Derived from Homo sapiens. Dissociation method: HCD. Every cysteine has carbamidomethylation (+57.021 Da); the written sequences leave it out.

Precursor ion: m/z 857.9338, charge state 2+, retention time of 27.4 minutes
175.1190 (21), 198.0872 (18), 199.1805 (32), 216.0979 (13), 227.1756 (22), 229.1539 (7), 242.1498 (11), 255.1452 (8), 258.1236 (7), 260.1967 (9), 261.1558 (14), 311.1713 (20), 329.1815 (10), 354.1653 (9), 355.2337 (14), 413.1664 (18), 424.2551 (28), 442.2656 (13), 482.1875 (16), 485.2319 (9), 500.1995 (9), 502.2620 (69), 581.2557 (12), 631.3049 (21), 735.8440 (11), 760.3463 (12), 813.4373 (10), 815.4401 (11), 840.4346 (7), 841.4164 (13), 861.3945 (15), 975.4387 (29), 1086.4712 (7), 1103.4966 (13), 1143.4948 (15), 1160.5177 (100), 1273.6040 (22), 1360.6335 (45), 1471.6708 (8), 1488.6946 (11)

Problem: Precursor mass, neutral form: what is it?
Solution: 1713.853 Da, from (m/z − 1.00728) × 2.

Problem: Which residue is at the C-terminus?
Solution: R, that is, arginine.

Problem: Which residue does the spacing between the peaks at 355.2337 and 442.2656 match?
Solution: The observed gap, 87.0319, agrees with the residue mass of serine (S), 87.0320.

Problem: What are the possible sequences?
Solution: LLQSIGQNTEEPTER (confident, 99%)

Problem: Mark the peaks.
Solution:
- 175.1190: y1
- 198.0872: int QS-H2O
- 199.1805: a2
- 216.0979: int QS
- 227.1756: b2
- 242.1498: int LQ
- 311.1713: int LQS-H2O
- 329.1815: int LQS
- 355.2337: b3
- 424.2551: b4-H2O
- 442.2656: b4
- 485.2319: y4-NH3
- 502.2620: y4
- 631.3049: y5
- 735.8440: y13-H2O²⁺
- 760.3463: y6
- 861.3945: y7
- 975.4387: y8
- 1086.4712: y9-NH3
- 1103.4966: y9
- 1143.4948: y10-NH3
- 1160.5177: y10
- 1273.6040: y11
- 1360.6335: y12
- 1471.6708: y13-NH3
- 1488.6946: y13

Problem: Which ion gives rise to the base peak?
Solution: At m/z 1160.5177: y10, corresponding to the last 10 residues (GQNTEEPTER), charge 1+.

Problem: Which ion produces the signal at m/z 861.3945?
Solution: The peak at m/z 861.3945 comes from y7, that is, the last 7 residues (TEEPTER), charge 1+.

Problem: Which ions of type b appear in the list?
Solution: b2, b3 and b4.